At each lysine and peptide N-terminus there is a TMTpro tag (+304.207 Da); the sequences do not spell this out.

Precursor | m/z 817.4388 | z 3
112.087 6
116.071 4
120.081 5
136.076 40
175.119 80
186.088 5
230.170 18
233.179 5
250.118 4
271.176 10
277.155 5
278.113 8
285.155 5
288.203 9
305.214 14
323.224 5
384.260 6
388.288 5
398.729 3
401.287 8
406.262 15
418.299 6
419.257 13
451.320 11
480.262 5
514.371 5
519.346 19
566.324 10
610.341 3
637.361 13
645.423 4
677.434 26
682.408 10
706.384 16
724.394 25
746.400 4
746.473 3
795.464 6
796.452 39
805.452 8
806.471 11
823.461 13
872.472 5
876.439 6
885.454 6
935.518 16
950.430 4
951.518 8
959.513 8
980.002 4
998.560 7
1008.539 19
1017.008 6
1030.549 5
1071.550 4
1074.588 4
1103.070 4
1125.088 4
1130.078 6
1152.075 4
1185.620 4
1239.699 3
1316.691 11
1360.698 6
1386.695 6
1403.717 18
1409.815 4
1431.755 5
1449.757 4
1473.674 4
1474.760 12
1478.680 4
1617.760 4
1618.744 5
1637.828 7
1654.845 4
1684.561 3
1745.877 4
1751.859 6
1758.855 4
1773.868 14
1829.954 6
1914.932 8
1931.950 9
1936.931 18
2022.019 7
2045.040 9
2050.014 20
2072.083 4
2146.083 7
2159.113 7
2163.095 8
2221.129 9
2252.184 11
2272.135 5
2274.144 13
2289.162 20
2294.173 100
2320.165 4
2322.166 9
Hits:
#1 TLYNYASNQREEYLLLR [confident, 99%]
Modified residues: only the fixed ones
Monoisotopic mass: 2449.2926 Da
Precursor mass error: +0.8 ppm
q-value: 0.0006
Taxon: Mus musculus
Observed mass: 2449.295 Da
Order taken from the database: S7-N8, Q9-R10
Labelled peaks: 112.087 -> immonium R-NH3; 136.076 -> immonium Y; 175.119 -> y1; 250.118 -> internal YN-CO; 271.176 -> y2-NH3; 277.155 -> internal LY; 278.113 -> internal YN; 288.203 -> y2; 305.214 -> tag ion; 384.260 -> y3-NH3; 401.287 -> y3; 406.262 -> b1; 514.371 -> y4; 519.346 -> b2; 610.341 -> y9++; 677.434 -> y5; 682.408 -> b3; 746.400 -> y12++; 796.452 -> b4; 806.471 -> y6; 876.439 -> y14-NH3++; 935.518 -> y7; 959.513 -> b5; 1017.008 -> b14-NH3++; 1030.549 -> b6; 1074.588 -> y8-NH3; 1130.078 -> b16-NH3++; 1316.691 -> y10-NH3; 1403.717 -> y11-NH3; 1474.760 -> y12-NH3; 1637.828 -> y13-NH3; 1654.845 -> y13; 1745.877 -> a12; 1751.859 -> y14-NH3; 1773.868 -> b12; 1914.932 -> y15-NH3; 1931.950 -> y15; 1936.931 -> b13; 2022.019 -> a14; 2045.040 -> y16; 2050.014 -> b14; 2146.083 -> b15-NH3; 2163.095 -> b15

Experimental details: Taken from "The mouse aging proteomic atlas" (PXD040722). The biological source of the sample is Mus musculus. Experimental condition: strain: C57BL/6J; genotype: wild type; mixed in run: ages 6, 15, 24 and 30 months. Cleavage enzyme: trypsin. Measured on Orbitrap Fusion Lumos.